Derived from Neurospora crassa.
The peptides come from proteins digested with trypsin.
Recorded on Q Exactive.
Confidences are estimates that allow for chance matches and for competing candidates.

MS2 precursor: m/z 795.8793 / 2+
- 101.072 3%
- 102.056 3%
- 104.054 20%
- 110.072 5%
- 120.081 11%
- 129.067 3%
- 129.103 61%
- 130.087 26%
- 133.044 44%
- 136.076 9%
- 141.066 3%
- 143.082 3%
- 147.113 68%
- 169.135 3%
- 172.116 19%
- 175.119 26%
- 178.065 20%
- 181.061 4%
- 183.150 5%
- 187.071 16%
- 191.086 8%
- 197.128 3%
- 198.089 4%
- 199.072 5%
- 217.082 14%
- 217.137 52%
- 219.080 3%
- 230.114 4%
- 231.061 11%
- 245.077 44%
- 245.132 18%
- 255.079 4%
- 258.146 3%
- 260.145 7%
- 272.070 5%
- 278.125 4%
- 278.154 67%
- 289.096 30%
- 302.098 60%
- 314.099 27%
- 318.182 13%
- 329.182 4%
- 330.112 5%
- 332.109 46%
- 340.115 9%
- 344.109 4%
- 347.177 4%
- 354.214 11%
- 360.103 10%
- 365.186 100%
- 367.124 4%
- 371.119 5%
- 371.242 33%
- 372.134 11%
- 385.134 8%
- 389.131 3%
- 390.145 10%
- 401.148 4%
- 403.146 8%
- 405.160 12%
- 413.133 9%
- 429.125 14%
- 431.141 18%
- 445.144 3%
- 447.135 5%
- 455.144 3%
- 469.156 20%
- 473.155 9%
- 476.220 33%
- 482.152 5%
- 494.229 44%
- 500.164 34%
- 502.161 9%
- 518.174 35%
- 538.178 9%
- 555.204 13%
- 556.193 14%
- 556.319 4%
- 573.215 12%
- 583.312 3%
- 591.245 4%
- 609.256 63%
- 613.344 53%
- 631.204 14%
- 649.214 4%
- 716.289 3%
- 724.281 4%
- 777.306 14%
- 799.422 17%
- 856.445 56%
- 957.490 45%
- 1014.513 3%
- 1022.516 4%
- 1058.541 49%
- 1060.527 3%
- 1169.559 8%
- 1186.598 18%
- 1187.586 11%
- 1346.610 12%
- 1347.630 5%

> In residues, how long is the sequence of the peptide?
14 amino acid residues.

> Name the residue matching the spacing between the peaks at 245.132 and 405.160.
The spacing comes out at 160.028. That corresponds to cysteine (C) with carbamidomethylation, residue mass 160.031.

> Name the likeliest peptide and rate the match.
MIC[Carbamidomethyl]QTTGWGGQPVR
Confidence: 0.99

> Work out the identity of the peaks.
y1: 175.119
y3: 371.242
y5: 556.319
y6: 613.344
y7: 799.422
y8: 856.445
y9: 957.490
y10: 1058.541
y11: 1186.598
b2: 245.132
b3: 405.160
y3-NH3: 354.214
y11-NH3: 1169.559
a2: 217.137
internal C[Carbamidomethyl]QT-H2O: 372.134
internal C[Carbamidomethyl]QT: 390.145
imm(Q): 101.072
imm(M): 104.054
imm(C(cam)): 133.044

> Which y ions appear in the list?
y1, y3, y5, y6, y7, y8, y9, y10 and y11.

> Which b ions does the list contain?
b2 and b3.